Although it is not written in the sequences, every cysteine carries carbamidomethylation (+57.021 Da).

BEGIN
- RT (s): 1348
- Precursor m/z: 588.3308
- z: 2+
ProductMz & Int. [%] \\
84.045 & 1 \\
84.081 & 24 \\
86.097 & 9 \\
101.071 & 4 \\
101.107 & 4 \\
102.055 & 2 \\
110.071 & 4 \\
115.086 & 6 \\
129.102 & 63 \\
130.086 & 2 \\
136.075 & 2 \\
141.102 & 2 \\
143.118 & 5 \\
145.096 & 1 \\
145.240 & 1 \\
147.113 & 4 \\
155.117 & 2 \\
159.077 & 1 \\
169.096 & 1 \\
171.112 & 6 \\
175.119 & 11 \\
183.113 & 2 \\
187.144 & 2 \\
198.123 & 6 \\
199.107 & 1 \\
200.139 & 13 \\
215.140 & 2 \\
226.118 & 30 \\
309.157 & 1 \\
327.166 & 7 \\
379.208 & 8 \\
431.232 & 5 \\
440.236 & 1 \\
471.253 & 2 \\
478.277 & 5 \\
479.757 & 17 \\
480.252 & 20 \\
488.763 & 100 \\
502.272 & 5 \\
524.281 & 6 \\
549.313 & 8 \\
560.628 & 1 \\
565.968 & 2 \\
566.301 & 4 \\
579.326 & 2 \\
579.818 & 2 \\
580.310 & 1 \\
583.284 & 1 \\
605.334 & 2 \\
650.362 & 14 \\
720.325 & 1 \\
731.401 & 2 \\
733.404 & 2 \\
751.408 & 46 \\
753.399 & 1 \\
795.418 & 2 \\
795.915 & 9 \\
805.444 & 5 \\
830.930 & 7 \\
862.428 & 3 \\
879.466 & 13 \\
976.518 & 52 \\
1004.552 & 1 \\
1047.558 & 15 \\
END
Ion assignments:
ion	m/z
immonium Q-17	84.045
immonium K-17	84.081
immonium Q	101.071
a1	101.107
int(AP-28)	141.102
int(AV-28)	143.118
int(AP)	169.096
int(AV)	171.112
y1	175.119
b2-17	183.113
int(PQ-28)	198.123
b2	200.139
int(PQ)	226.118
int(PQT-18)	309.157
int(PQT)	327.166
y3	379.208
y8-18^2+	431.232
y8^2+	440.236
y4	478.277
y9-18^2+	479.757
y9-17^2+	480.252
y9^2+	488.763
y10^2+	524.281
y5	549.313
prec-18^2+	579.326
prec-17^2+	579.818
y6	650.362
y7-18	733.404
y7	751.408
y8	879.466
y9	976.518
y10	1047.558
Proposed peptide: KAPQTTAVGFR
Confidence: 99%
Formula: C52H86N16O15; Error: +1.0 ppm; Cleavages seen: 9 of 10; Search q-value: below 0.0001; From protein: PCI domain-containing protein (100114055, A0A7M7G7B9); Precursor neutral mass: 1174.647 Da

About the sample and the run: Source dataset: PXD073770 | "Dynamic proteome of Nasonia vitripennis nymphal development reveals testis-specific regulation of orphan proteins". Sample organism: Nasonia vitripennis. The peptides result from digestion with trypsin. MS instrument: Q Exactive HF.